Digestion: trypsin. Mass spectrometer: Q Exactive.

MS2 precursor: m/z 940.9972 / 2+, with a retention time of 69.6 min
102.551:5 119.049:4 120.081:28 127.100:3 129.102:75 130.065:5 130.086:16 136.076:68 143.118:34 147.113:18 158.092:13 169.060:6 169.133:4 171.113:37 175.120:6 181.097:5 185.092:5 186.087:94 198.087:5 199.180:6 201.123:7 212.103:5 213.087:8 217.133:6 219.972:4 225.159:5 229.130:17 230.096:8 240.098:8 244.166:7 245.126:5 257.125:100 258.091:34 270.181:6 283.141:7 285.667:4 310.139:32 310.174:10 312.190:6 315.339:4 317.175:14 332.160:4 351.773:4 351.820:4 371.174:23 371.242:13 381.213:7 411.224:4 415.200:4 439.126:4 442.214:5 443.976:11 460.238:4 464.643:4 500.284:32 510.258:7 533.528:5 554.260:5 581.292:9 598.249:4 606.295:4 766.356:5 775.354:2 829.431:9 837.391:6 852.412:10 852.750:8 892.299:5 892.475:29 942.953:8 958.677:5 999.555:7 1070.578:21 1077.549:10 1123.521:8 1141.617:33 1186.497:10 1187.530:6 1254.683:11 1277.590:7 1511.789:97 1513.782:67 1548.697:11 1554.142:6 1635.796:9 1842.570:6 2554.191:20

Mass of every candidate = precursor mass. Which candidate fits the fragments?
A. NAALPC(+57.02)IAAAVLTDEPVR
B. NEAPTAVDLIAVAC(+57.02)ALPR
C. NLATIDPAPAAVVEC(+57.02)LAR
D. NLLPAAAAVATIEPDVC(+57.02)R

A, NAALPC(+57.02)IAAAVLTDEPVR. How many b and y ions match? 11 for A, 1 for B, 1 for C and 2 for D.

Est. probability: 0.99
Fragment assignments: a2 158.092 | b2-NH3 169.060 | y1 175.120 | b2 186.087 | a3 229.130 | b3-NH3 240.098 | b3 257.125 | internal-LPC(+57.02) 371.174 | y3 371.242 | internal-ALPC(+57.02) 442.214 | y4 500.284 | y7 829.431 | y9 999.555 | y10 1070.578 | y11 1141.617 | y12 1254.683 | y14 1511.789
Probable second peptide in the scan: GLVPPDPFSTWEEYKANPTLAEAYK, 3+, precursor 941.80. Ions: y1 147.113 | b2 171.113 | b3 270.181 | y2 310.174 | y3 381.213 | y4 510.258 | y5 581.292 | y8 892.475